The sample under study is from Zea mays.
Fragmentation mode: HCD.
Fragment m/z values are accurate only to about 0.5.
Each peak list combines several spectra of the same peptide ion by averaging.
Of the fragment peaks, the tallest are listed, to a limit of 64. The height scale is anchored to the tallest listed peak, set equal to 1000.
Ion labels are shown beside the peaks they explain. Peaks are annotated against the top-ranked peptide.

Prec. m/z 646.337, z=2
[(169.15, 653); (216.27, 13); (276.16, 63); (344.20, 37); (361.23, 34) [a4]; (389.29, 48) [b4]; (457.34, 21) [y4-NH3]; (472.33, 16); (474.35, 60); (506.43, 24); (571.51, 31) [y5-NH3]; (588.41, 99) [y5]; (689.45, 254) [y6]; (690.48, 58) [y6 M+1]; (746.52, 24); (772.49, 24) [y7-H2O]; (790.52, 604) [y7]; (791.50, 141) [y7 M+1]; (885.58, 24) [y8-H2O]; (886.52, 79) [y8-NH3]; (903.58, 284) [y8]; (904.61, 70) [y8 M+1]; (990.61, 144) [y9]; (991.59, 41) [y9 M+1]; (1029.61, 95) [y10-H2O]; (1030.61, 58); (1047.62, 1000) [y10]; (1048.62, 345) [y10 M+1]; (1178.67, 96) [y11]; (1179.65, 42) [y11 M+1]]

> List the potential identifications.
LMGSLTTNEGLR, 99%

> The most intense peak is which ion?
m/z 1047.62 is identified as y10, representing the last 10 residues (GSLTTNEGLR), charge 1+.